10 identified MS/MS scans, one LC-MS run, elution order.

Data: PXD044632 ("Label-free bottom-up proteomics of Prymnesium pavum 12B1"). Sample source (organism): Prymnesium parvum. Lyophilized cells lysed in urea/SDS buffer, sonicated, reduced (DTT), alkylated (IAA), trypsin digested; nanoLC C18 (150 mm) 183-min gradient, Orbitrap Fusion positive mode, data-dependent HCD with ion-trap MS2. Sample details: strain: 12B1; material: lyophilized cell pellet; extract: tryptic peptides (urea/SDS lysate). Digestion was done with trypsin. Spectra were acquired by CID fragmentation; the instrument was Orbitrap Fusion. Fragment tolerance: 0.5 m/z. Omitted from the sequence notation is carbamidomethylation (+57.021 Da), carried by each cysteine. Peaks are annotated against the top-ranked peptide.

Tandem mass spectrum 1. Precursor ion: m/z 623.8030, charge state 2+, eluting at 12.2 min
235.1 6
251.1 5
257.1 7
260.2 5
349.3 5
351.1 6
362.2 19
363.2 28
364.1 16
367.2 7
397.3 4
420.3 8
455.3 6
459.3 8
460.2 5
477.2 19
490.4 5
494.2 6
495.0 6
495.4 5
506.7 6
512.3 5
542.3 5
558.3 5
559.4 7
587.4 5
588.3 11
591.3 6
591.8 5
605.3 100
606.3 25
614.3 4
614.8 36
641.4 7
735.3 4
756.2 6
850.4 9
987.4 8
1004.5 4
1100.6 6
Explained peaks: b2+ (235.1), y2+ (260.2), b4+ (363.2), y3+ (397.3), y9++ (506.7), y4+ (512.3), b6-H2O+ (588.3), b6+ (606.3), p-H2O++ (614.8), y5+ (641.4), b7+ (735.3), b8+ (850.4), b9+ (987.4), b10+ (1100.6)
Call: YAGAKDEDHLK
Posterior probability: 99%
Close rivals: none close
Backbone bonds with an ion: 7 of 10

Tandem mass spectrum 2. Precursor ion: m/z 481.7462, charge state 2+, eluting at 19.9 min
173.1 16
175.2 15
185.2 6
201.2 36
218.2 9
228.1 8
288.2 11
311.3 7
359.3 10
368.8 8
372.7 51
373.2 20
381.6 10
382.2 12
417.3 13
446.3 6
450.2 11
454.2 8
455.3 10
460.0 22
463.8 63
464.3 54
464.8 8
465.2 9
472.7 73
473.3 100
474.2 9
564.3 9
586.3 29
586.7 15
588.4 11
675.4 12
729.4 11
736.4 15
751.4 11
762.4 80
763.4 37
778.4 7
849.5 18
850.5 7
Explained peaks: a2+ (173.1), y1+ (175.2), b2+ (201.2), b3+ or y2+ (288.2), y3+ (359.3), y7++ (381.6), p-H2O++ (472.7), b6-H2O+ (586.3), y5+ (588.4), y6+ or b7+ (675.4), y7+ (762.4), y7+ 13C (763.4), y8+ (849.5), y8+ 13C (850.5)
Call: LSSSNDAIR
Posterior probability: 99%
Close rivals: none close
Backbone bonds with an ion: 5 of 8

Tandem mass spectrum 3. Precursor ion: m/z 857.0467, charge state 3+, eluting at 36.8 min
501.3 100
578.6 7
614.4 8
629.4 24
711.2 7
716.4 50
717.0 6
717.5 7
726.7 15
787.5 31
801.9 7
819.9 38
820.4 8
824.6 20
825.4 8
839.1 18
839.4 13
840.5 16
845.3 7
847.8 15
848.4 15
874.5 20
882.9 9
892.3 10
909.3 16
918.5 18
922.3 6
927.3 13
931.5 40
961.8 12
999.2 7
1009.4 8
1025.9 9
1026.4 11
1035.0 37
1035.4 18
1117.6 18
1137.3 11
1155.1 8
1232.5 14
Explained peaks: y5+ (501.3), y6+ (629.4), y7+ (716.4), y15++ (717.0), b13++ (726.7), y8+ (787.5), b15++ (819.9), y17++ (824.6), b16-H2O++ (839.4), b16++ (848.4), y9+ (874.5), b17-H2O++ (882.9), b17++ (892.3), b18-H2O++ (918.5), b8+ (922.3), b18++ (927.3), y10+ (931.5), b9+ (1009.4), b20-H2O++ (1025.9), b20++ (1035.0), y12+ (1117.6), y13+ (1232.5)
Call: VPEESQHDSQSLDGEGSASQPAASR
Posterior probability: 90%
Close rivals: none close
Backbone bonds with an ion: 11 of 24

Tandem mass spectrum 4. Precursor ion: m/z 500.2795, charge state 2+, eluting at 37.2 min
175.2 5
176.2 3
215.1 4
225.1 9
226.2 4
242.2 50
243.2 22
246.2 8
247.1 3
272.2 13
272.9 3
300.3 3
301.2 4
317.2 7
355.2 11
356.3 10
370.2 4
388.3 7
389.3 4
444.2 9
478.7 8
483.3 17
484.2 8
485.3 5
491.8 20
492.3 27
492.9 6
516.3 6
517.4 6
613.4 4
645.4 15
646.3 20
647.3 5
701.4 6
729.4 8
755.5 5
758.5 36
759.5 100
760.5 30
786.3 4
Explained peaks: y1+ (175.2), b2-NH3+ (225.1), b2+ (242.2), y2+ (246.2), y3-NH3+ (300.3), y3+ (317.2), b3+ (355.2), y4+ (388.3), y5+ (516.3), y6+ (645.4), y7+ (758.5)
Call: IQLEQAAAR
Posterior probability: 99%
Close rivals: none close
Backbone bonds with an ion: 7 of 8

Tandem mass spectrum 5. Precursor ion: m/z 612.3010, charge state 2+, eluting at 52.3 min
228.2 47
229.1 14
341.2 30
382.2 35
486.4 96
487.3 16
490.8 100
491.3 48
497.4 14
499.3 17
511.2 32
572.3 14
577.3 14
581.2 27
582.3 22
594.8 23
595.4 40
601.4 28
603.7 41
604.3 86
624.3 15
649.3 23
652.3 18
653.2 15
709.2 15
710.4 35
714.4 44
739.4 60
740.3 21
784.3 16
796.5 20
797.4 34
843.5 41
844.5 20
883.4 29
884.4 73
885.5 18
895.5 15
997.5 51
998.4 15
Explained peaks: b2+ (228.2), b3+ (341.2), b5-H2O+ (497.4), b6+ (572.3), y4+ (581.2), y5+ (652.3), y6+ (709.2), y7+ (796.5), y8+ (883.4)
Call: INLSSGADQYR
Posterior probability: 99%
Close rivals: none close
Backbone bonds with an ion: 6 of 10

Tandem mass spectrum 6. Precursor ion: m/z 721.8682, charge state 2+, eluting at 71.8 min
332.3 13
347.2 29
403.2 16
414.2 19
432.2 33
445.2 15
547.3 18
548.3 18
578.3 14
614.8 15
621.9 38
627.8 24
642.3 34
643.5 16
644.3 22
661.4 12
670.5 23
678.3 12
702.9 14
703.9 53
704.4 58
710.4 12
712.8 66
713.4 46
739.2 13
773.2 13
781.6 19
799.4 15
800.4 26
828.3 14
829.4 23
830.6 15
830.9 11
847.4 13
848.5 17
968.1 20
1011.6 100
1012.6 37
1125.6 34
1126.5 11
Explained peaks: y3+ (347.2), b4-H2O+ (414.2), b4+ (432.2), y11++ (627.8), b6+ (644.3), y6+ (670.5), y12++ (678.3), p-H2O++ (712.8), b7+ (773.2), y7+ (799.4), y9+ (1011.6), y9+ 13C (1012.6), y10+ (1125.6), y10+ 13C (1126.5)
Call: STENPDEPIISLK
Posterior probability: 99%
Close rivals: none close
Backbone bonds with an ion: 7 of 12

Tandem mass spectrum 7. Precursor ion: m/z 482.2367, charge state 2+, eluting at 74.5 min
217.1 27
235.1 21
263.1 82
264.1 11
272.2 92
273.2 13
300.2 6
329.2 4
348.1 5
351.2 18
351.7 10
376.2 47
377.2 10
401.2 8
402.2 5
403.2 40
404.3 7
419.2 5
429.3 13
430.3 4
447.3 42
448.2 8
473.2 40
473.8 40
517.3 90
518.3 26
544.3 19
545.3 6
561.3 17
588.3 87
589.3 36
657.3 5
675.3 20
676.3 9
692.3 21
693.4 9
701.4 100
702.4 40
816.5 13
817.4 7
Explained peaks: a2+ (235.1), b2+ (263.1), y2+ (272.2), a3+ (348.1), y6++ (351.2), b3+ (376.2), b3+ 13C (377.2), y3+ (403.2), y3+ 13C (404.3), a4+ (419.2), b4-H2O+ (429.3), b4+ (447.3), b4+ 13C (448.2), p-H2O++ (473.2), y4+ (517.3), y4+ 13C (518.3), b5-NH3+ (544.3), b5-NH3+ 13C (545.3), b5+ (561.3), y5+ (588.3), y5+ 13C (589.3), b6-NH3+ (675.3), b6-NH3+ 13C (676.3), b6+ (692.3), b6+ 13C (693.4), y6+ (701.4), y6+ 13C (702.4), y7+ (816.5), y7+ 13C (817.4)
Call: FDLANMPR
Posterior probability: 99%
Close rivals: none close
Backbone bonds with an ion: 6 of 7

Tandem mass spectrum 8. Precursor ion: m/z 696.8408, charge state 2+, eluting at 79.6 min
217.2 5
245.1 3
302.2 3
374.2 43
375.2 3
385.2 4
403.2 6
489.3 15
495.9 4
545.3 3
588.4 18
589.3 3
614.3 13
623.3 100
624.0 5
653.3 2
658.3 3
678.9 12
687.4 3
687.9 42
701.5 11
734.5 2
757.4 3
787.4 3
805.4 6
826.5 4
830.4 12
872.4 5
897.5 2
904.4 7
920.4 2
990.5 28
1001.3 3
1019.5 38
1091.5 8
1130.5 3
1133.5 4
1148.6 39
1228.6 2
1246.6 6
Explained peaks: a2+ (217.2), b2+ (245.1), b3+ (302.2), y4+ (374.2), b4-H2O+ (385.2), b4+ (403.2), y5+ (489.3), y9++ (495.9), b5-H2O+ (545.3), y6+ (588.4), y6+ 13C (589.3), y12-H2O++ (614.3), y12++ (623.3), p-H2O++ (687.9), y7+ (701.5), b7-H2O+ (787.4), b7+ (805.4), y8+ (830.4), b8+ (904.4), y9+ (990.5), b9+ (1019.5), y10+ (1091.5), y11-H2O+ (1130.5), b11+ (1133.5), y11+ (1148.6), b12+ (1246.6)
Call: FPGTCEIVDGGLK
Posterior probability: 99%
Close rivals: none close
Backbone bonds with an ion: 11 of 12

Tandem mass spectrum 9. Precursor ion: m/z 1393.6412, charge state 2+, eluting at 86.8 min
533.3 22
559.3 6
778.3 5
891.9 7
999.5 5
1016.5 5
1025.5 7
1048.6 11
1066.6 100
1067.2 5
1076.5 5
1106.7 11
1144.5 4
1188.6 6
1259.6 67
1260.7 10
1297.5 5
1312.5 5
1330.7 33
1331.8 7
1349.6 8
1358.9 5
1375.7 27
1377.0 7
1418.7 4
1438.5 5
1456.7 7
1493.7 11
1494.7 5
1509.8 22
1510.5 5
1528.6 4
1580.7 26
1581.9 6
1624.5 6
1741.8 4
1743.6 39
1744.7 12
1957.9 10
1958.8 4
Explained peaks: y5+ (559.3), y9-NH3+ (1016.5), b11-H2O+ (1025.5), y10-H2O+ (1144.5), b12-H2O+ (1188.6), y11+ (1259.6), y11+ 13C (1260.7), y12-H2O+ (1312.5), y12+ (1330.7), y12+ 13C (1331.8), b14+ (1456.7), y13+ (1493.7), y13+ 13C (1494.7), b15-H2O+ (1509.8), y14+ (1580.7), y14+ 13C (1581.9), y15+ (1743.6), y15+ 13C (1744.7), y17+ (1957.9), y17+ 13C (1958.8)
Call: LGTITSQGADVYSYAPEEDTEVTDPK
Posterior probability: 90%
Close rivals: none close
Backbone bonds with an ion: 7 of 25

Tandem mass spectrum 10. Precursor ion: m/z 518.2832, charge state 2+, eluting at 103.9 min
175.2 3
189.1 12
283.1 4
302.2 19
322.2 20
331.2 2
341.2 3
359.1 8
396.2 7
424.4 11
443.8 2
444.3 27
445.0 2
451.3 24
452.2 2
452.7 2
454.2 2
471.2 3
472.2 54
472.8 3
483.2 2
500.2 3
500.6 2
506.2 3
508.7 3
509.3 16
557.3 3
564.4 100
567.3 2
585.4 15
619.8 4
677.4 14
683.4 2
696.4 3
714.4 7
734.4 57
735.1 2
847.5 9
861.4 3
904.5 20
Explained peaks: y1+ (175.2), b2+ (189.1), b3+ (302.2), y2+ (322.2), a4+ (331.2), b4-H2O+ (341.2), b4+ (359.1), y7++ (424.4), y3+ (451.3), y3+ 13C (452.2), b5-H2O+ (454.2), b5+ (472.2), p-H2O++ (509.3), a6+ (557.3), y4+ (564.4), b6-H2O+ (567.3), b6+ (585.4), y5+ (677.4), b7-H2O+ (696.4), b7+ (714.4), y6+ (734.4), y7+ (847.5), b8+ (861.4), y8+ (904.5)
Call: MGLGILEFR
Posterior probability: 99%
Close rivals: none close
Backbone bonds with an ion: 8 of 8